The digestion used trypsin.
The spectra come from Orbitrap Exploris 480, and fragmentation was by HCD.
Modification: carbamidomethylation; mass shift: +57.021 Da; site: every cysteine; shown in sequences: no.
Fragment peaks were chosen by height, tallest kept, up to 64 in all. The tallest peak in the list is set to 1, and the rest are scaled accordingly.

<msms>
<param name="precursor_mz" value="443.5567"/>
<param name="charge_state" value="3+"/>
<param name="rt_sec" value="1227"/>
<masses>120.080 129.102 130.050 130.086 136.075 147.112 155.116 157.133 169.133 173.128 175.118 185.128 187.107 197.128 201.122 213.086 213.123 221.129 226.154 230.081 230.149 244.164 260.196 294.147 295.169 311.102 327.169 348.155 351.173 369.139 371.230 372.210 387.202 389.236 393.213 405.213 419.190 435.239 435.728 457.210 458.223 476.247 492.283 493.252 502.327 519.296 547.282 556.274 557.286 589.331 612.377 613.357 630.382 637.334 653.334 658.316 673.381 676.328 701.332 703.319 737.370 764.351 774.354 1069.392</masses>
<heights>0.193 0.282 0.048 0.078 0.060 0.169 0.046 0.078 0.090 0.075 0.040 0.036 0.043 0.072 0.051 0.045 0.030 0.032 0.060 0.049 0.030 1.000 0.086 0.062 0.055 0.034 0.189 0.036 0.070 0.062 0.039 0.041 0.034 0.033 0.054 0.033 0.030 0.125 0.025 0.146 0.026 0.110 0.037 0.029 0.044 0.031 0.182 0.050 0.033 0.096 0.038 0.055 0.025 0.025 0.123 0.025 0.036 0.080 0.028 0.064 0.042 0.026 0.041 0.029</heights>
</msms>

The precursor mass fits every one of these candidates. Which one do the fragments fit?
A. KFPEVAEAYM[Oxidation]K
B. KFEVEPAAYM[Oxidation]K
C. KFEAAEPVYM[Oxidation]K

KFEAAEPVYM[Oxidation]K, candidate C. How many b and y ions does each candidate match? 3 for A, 4 for B and 11 for C.

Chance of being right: 99%
Ions assigned:
mz,ion
147.112,y1 +K
294.147,y2 +M[Oxidation]
457.210,y3 +Y
556.274,y4 +V
653.334,y5 +P
327.169,y5^2+
405.213,b3 +KFE
476.247,b4 +A
547.282,b5 +A
676.328,b6 +E
387.202,b7^2+ +P
129.102,y1-18
130.086,y1-17
230.149,y2-64
393.213,y3-64
492.283,y4-64
589.331,y5-64
295.169,y5-64^2+
764.351,y6-18
658.316,b6-18
348.155,int FEA
419.190,int FEAA
120.080,imm F
136.075,imm Y